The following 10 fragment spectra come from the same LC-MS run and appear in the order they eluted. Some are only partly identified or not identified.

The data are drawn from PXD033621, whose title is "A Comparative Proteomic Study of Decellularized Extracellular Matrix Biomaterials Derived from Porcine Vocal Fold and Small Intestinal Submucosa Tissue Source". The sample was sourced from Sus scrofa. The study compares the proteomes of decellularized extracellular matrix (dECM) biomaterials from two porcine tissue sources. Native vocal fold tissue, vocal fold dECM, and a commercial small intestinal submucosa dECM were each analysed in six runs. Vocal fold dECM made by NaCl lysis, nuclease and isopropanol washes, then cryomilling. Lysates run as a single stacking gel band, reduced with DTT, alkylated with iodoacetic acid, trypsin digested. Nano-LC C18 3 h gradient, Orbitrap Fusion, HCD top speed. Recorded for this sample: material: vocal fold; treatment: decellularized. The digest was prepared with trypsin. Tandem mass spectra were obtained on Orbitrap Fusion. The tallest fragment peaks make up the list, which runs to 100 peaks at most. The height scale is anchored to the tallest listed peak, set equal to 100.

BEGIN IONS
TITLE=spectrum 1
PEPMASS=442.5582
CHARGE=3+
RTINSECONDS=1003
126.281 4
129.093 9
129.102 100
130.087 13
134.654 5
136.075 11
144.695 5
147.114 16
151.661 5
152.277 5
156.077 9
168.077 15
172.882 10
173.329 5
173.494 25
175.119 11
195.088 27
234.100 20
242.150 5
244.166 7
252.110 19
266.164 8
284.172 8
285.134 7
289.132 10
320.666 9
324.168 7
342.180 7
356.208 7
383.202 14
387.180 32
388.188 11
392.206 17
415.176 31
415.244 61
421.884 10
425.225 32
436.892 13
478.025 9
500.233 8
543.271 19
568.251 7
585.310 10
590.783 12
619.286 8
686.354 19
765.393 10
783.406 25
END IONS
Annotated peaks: 129.102 [y1-H2O], 130.087 [y1-NH3], 136.075 [imm. Y], 147.114 [y1], 195.088 [b2], 234.100 [b3-H2O], 252.110 [b3], 266.164 [y2-H2O], 284.172 [y2], 320.666 [b6^2+], 383.202 [y6-H2O^2+], 387.180 [a4], 392.206 [y6^2+], 415.176 [b4], 436.892 [parent-NH3^3+], 543.271 [b5], 585.310 [y4], 686.354 [y5], 765.393 [y6-H2O], 783.406 [y6]
Interpretation: HGGYKPTDK(cm)HK (70%)
Observed mass: 1324.653 Da

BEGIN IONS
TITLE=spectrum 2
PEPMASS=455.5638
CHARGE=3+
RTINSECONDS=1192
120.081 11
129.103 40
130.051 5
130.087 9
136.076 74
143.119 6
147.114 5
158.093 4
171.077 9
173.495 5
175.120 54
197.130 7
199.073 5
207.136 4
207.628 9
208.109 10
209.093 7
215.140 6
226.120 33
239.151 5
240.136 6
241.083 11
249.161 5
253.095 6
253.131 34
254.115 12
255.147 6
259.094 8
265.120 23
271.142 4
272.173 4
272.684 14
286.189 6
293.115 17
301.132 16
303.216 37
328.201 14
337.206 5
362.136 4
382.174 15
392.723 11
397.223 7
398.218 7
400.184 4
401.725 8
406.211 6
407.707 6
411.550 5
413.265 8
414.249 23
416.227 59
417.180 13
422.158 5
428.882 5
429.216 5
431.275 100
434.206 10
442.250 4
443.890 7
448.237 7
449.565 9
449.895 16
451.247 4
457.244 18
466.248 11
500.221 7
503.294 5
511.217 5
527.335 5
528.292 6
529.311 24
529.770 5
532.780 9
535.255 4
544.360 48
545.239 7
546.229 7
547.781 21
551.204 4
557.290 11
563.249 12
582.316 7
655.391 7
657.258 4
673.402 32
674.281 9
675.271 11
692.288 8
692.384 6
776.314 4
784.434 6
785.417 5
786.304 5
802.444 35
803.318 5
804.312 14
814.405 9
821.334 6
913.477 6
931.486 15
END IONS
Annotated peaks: 136.076 [imm. Y], 158.093 [y1-NH3], 175.120 [y1], 207.628 [y3-NH3^2+], 209.093 [b3-NH3^2+], 241.083 [internal EE-H2O], 253.131 [b2-H2O], 254.115 [b2-NH3], 259.094 [internal EE], 265.120 [internal YE-CO], 271.142 [b2], 272.684 [y4^2+], 286.189 [y2-NH3], 293.115 [internal YE], 303.216 [y2], 328.201 [y5-H2O^2+], 337.206 [y5^2+], 392.723 [y6-H2O^2+], 401.725 [y6^2+], 406.211 [a3], 413.265 [y3-H2O], 414.249 [y3-NH3], 417.180 [b3-NH3], 422.158 [internal YEE], 431.275 [y3], 434.206 [b3], 449.565 [parent-H2O^3+], 449.895 [parent-NH3^3+], 457.244 [y7-H2O^2+], 466.248 [y7^2+], 527.335 [y4-NH3], 535.255 [a4], 544.360 [y4], 545.239 [b4-H2O], 547.781 [y8^2+], 551.204 [internal YEEE], 563.249 [b4], 655.391 [y5-H2O], 673.402 [y5], 674.281 [b5-H2O], 675.271 [b5-NH3], 692.288 [b5], 784.434 [y6-H2O], 785.417 [y6-NH3], 802.444 [y6], 803.318 [b6-H2O], 804.312 [b6-NH3], 821.334 [b6], 913.477 [y7-H2O], 931.486 [y7]
Interpretation: (fo)-NKYEEEIQKR (90%)
Modifications: formylation on the N-terminus; Formula: C58H93N17O21; Precursor mass error: -2.7 ppm; Observed mass: 1363.670 Da

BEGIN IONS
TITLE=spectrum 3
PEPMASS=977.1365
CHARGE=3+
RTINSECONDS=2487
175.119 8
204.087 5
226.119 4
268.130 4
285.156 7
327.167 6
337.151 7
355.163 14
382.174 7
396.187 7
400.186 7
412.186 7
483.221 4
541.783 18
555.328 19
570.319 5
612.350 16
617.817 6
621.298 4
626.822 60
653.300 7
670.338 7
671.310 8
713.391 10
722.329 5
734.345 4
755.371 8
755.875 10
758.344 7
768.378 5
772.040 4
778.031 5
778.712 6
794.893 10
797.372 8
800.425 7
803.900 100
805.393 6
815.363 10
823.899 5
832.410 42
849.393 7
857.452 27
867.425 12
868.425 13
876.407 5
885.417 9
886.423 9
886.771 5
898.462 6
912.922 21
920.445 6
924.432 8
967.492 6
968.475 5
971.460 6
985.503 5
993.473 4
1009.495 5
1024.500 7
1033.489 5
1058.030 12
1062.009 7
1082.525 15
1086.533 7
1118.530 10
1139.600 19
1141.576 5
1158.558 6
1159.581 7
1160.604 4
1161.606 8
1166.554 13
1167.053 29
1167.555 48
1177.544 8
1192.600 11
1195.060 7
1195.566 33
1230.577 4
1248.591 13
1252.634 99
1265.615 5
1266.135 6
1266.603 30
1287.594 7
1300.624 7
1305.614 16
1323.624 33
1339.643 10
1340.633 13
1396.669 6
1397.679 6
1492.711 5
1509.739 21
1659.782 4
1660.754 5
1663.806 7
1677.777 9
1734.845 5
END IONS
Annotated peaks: 175.119 [y1], 226.119 [internal PQ], 268.130 [internal GPP(ox)], 355.163 [internal SGPP(ox)], 382.174 [b5-H2O], 396.187 [internal P(ox)GPQ], 400.186 [b5], 541.783 [y11^2+], 555.328 [y5], 612.350 [y6], 617.817 [y13-H2O^2+], 626.822 [y13^2+], 653.300 [b8-H2O], 670.338 [y14^2+], 671.310 [b8], 713.391 [y7], 755.371 [y16^2+], 755.875 [y16^2+ isotope], 758.344 [b9], 794.893 [y17-H2O^2+], 800.425 [y8], 803.900 [y17^2+], 815.363 [b10], 823.899 [y18-NH3^2+], 832.410 [y18^2+], 857.452 [y9], 967.492 [y10-H2O], 968.475 [y10-NH3], 971.460 [parent-NH3^3+], 985.503 [y10], 1009.495 [y22^2+], 1058.030 [y23^2+], 1086.533 [y24^2+], 1139.600 [y12], 1177.544 [b14-H2O], 1195.566 [b14], 1248.591 [b15-H2O], 1252.634 [y13], 1265.615 [y28^2+], 1266.603 [b15], 1300.624 [y29-NH3^2+], 1305.614 [b16-H2O], 1323.624 [b16], 1396.669 [y15], 1397.679 [y15 isotope], 1492.711 [y16-NH3], 1509.739 [y16], 1659.782 [b20-H2O], 1663.806 [y18], 1677.777 [b20], 1734.845 [y19]
Interpretation: GPTGSP(ox)GTSGPP(ox)GLAGPP(ox)GSP(ox)GPQGSTGPP(ox)GIR (70%)
Observed mass: 2928.388 Da

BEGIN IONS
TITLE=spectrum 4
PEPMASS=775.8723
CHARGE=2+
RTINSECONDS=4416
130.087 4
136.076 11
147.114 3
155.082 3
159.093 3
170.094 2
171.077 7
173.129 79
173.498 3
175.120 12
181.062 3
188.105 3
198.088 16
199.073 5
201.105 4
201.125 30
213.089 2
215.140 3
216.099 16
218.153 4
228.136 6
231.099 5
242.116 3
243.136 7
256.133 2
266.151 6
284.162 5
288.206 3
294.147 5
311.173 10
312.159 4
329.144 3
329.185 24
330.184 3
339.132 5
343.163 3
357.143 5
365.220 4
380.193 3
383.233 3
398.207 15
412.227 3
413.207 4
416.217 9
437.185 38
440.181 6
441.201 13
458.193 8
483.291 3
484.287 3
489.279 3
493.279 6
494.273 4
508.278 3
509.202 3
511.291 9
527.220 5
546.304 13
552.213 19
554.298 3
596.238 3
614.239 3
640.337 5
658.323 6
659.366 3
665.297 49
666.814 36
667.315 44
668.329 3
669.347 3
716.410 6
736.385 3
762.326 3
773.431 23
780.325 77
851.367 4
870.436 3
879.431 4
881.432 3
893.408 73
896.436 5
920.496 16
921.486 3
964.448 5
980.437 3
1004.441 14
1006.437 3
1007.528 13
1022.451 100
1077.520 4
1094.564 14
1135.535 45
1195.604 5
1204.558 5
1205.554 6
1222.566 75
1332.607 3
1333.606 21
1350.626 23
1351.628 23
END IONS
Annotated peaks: 173.129 [a2], 175.120 [y1], 188.105 [internal QS-CO], 198.088 [internal QS-H2O], 201.125 [b2], 215.140 [internal LE-CO], 216.099 [internal QS], 228.136 [internal VQ], 243.136 [internal LE], 311.173 [b3-H2O], 312.159 [b3-NH3], 329.185 [b3], 398.207 [b4-H2O], 416.217 [b4], 437.185 [y3], 511.291 [b5-H2O], 552.213 [y4], 640.337 [b6-H2O], 665.297 [y5], 666.814 [y11-H2O^2+], 667.315 [y11-H2O^2+ isotope], 780.325 [y6], 893.408 [y7], 1004.441 [y8-H2O], 1022.451 [y8], 1135.535 [y9], 1204.558 [y10-H2O], 1205.554 [y10-NH3], 1222.566 [y10], 1332.607 [y11-H2O], 1333.606 [y11-NH3], 1350.626 [y11], 1351.628 [y11 isotope]
Interpretation: TVQSLEIDLDS(fo)M(ox)R (90%)
Modifications: formylation on S11 and oxidation on M12; Formula: C63H107N17O26S; Precursor mass error: +0.4 ppm; Protein: Keratin 18 (KRT18, A0A5G2RBD3); Organism: Sus scrofa; Observed mass: 1549.730 Da

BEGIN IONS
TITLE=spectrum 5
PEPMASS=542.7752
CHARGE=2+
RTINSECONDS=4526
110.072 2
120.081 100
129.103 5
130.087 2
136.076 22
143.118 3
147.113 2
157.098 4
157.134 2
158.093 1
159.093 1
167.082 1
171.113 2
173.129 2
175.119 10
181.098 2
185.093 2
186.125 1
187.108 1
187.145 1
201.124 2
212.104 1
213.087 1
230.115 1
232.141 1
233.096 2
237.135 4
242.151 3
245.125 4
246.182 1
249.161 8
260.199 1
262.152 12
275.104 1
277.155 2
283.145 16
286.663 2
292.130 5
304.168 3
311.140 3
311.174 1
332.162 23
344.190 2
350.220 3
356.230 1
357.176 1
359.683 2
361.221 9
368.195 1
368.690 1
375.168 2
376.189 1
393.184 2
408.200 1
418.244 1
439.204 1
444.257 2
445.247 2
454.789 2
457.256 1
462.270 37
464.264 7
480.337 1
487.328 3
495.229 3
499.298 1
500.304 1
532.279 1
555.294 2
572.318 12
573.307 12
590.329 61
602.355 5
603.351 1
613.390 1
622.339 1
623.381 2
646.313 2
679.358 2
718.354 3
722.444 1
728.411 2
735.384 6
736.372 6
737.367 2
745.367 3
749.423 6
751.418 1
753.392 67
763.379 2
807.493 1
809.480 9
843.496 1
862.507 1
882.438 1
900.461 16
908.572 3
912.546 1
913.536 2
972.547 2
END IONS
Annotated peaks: 120.081 [imm. F], 136.076 [imm. Y], 157.098 [a2], 158.093 [y1-NH3], 167.082 [b2-H2O], 173.129 [internal TV-CO], 175.119 [y1], 185.093 [b2], 187.108 [internal VS], 201.124 [internal TV], 212.104 [internal QT-H2O], 230.115 [internal QT], 245.125 [y2-NH3], 262.152 [y2], 283.145 [internal FY-CO], 286.663 [y5-H2O^2+], 292.130 [internal YQ], 304.168 [a3], 311.140 [internal FY], 332.162 [b3], 344.190 [y3-NH3], 361.221 [y3], 368.195 [y6-H2O^2+], 368.690 [y6-NH3^2+], 444.257 [y4-H2O], 445.247 [y4-NH3], 462.270 [y4], 495.229 [b4], 572.318 [y5-H2O], 573.307 [y5-NH3], 590.329 [y5], 735.384 [y6-H2O], 736.372 [y6-NH3], 753.392 [y6], 900.461 [y7]
Interpretation: (fo)-GVFYQTVSR (90%)
Modifications: formylation on the N-terminus; Formula: C49H73N13O15; Precursor mass error: +0.9 ppm; Observed mass: 1083.536 Da

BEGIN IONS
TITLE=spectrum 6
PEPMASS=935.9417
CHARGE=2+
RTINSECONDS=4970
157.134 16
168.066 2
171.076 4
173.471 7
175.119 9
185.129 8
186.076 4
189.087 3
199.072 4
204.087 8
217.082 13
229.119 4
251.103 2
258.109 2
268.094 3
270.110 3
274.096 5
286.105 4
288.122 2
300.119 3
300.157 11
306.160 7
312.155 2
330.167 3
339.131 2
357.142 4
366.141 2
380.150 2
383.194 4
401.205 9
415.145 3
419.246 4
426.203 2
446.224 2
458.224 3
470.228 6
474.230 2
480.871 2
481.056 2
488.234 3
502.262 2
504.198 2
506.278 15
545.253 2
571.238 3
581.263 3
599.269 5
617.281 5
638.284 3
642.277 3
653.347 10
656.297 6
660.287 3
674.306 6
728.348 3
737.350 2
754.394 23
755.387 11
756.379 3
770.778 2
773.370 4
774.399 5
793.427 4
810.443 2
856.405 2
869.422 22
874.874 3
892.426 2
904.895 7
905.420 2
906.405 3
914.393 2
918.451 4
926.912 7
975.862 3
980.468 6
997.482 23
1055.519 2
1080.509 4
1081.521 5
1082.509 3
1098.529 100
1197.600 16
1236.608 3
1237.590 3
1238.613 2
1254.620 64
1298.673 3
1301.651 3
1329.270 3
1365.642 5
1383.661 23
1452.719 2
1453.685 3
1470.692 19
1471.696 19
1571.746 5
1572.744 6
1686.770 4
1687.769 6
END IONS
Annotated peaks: 157.134 [a2], 171.076 [internal TS-H2O], 175.119 [y1], 185.129 [b2], 189.087 [internal TS], 199.072 [internal DT-H2O], 217.082 [internal DT], 229.119 [internal LD], 300.157 [b3], 306.160 [y2], 312.155 [internal LDT-H2O], 330.167 [internal LDT], 383.194 [b4-H2O], 401.205 [b4], 419.246 [y3], 470.228 [b5-H2O], 488.234 [b5], 506.278 [y4], 599.269 [b6-H2O], 617.281 [b6], 653.347 [y5], 656.297 [b7-H2O], 674.306 [b7], 754.394 [y6], 773.370 [b8], 856.405 [b9-H2O], 869.422 [y7], 997.482 [y8], 1080.509 [y9-H2O], 1098.529 [y9], 1197.600 [y10], 1236.608 [y11-H2O], 1237.590 [y11-NH3], 1254.620 [y11], 1383.661 [y12], 1470.692 [y13], 1471.696 [y13 isotope], 1571.746 [y14], 1572.744 [y14 isotope], 1686.770 [y15], 1687.769 [y15 isotope]
Interpretation: ALDTSEGVTQDTFSLMR (99%)
Modifications: none; Formula: C78H127N21O30S; Precursor mass error: -4.8 ppm; Observed mass: 1869.869 Da

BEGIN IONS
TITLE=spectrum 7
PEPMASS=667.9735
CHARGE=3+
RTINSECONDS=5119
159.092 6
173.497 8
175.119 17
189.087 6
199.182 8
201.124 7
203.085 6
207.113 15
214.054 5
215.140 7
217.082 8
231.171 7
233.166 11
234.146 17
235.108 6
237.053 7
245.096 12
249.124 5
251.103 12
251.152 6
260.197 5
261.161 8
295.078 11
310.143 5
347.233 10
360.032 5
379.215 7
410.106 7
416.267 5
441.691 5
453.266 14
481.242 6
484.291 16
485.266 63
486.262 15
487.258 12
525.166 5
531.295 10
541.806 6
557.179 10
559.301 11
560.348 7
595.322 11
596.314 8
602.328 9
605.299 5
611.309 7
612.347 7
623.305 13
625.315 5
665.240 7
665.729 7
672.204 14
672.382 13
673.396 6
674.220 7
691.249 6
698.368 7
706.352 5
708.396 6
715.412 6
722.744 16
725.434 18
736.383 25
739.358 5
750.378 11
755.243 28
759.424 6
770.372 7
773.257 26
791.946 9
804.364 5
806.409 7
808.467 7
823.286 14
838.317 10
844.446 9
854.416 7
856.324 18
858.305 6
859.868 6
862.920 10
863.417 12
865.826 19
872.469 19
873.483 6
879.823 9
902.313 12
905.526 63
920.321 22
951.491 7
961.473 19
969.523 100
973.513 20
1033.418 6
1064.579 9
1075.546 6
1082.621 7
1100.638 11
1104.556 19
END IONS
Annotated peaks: 234.146 [y2], 295.078 [b2], 347.233 [y3], 410.106 [b3], 453.266 [y8-CH4SO^2+], 484.291 [y4], 485.266 [y8^2+], 541.806 [y9^2+], 557.179 [b4], 595.322 [y5-NH3], 612.347 [y5], 623.305 [internal PM(ox)LQH], 672.204 [b5], 708.396 [y6-NH3], 725.434 [y6], 736.383 [internal PM(ox)LQHI], 755.243 [b6-H2O], 773.257 [b6], 808.467 [y7-CH4SO], 854.416 [y14^2+], 872.469 [y7], 902.313 [b7-H2O], 905.526 [y8-CH4SO], 920.321 [b7], 969.523 [y8], 1033.418 [b8], 1064.579 [y9-H2O], 1082.621 [y9]
Interpretation: M(diox)MDFDTFLPM(ox)LQHISK (65%) / MM(diox)DFDTFLPM(ox)LQHISK (20%)
The fragments leave the site open.
Observed mass: 2000.899 Da

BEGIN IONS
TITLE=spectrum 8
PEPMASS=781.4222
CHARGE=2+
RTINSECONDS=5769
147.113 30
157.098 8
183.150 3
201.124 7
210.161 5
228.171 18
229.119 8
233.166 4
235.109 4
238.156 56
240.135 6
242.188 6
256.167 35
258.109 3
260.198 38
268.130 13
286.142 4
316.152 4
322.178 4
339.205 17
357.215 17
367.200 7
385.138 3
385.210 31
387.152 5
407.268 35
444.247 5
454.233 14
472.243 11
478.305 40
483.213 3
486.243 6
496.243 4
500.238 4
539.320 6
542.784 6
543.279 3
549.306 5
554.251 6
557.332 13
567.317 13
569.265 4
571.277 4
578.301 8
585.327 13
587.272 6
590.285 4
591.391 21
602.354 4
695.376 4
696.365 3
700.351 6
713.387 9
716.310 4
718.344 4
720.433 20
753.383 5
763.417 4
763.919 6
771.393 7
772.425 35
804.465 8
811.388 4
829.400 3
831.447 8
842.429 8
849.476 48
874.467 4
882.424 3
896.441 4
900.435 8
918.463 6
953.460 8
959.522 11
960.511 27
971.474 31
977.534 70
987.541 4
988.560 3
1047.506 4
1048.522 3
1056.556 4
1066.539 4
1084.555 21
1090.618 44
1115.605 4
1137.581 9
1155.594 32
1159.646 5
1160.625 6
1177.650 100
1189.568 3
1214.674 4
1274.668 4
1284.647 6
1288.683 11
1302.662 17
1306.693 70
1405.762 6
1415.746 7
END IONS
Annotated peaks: 147.113 [y1], 157.098 [b1], 201.124 [internal SL], 228.171 [a2], 229.119 [internal VE], 238.156 [b2-H2O], 242.188 [y2-H2O], 256.167 [b2], 258.109 [internal QE], 260.198 [y2], 316.152 [internal VES], 357.215 [a3], 367.200 [b3-H2O], 385.210 [b3], 387.152 [internal QEE], 407.268 [y3], 444.247 [a4], 454.233 [b4-H2O], 472.243 [b4], 478.305 [y4], 486.243 [b8^2+], 500.238 [internal LQEE], 542.784 [b9^2+], 557.332 [a5], 567.317 [b5-H2O], 578.301 [b10^2+], 585.327 [b5], 591.391 [y5], 695.376 [b6-H2O], 696.365 [b6-NH3], 713.387 [b6], 720.433 [y6], 772.425 [parent-H2O^2+], 842.429 [b7], 849.476 [y7], 953.460 [b8-H2O], 959.522 [y8-H2O], 960.511 [y8-NH3], 971.474 [b8], 977.534 [y8], 1056.556 [a9], 1066.539 [b9-H2O], 1084.555 [b9], 1090.618 [y9], 1137.581 [b10-H2O], 1155.594 [b10], 1159.646 [y10-H2O], 1160.625 [y10-NH3], 1177.650 [y10], 1274.668 [a11], 1284.647 [b11-H2O], 1288.683 [y11-H2O], 1302.662 [b11], 1306.693 [y11], 1405.762 [y12], 1415.746 [b12]
Interpretation: (fo)-KVESLQEEIAFLK (90%)
Modifications: formylation on the N-terminus; Formula: C71H116N16O23; Precursor mass error: -6.4 ppm; Observed mass: 1560.830 Da

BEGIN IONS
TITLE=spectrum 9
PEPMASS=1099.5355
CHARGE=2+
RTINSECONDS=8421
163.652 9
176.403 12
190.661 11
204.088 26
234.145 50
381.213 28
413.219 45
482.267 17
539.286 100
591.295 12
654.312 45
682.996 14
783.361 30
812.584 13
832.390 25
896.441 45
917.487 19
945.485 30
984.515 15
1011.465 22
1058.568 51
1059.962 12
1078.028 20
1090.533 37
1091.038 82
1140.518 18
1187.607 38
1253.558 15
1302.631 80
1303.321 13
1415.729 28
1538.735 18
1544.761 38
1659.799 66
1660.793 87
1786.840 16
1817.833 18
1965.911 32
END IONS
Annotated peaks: 234.145 [y2], 381.213 [y3], 413.219 [b3], 482.267 [y4], 539.286 [y5], 654.312 [y6], 783.361 [y7], 832.390 [b7], 896.441 [y8], 917.487 [a8], 945.485 [b8], 1011.465 [y9], 1058.568 [b9], 1090.533 [parent-H2O^2+], 1091.038 [parent-NH3^2+], 1140.518 [y10], 1187.607 [b10], 1302.631 [b11], 1415.729 [b12], 1544.761 [b13], 1659.799 [b14], 1660.793 [b14 isotope], 1817.833 [b16]
Interpretation: (fo)-RLDFTGNLIEDIEDGTFSK (80%)
Observed mass: 2197.056 Da

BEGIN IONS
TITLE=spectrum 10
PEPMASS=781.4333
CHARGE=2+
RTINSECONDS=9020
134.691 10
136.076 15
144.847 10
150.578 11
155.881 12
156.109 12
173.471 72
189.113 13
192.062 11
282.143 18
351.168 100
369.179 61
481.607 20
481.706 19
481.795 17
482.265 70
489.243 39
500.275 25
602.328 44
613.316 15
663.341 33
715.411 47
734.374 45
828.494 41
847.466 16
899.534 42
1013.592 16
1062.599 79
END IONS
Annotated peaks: 136.076 [imm. Y], 282.143 [b3-H2O], 369.179 [b4-H2O], 482.265 [b5-H2O], 489.243 [y4], 500.275 [b5], 602.328 [y5], 663.341 [b6], 715.411 [y6], 734.374 [b7], 828.494 [y7], 847.466 [b8], 899.534 [y8], 1062.599 [y9]
Interpretation: (fo)-GLTSLYALILNNNK (40%)
Observed mass: 1560.852 Da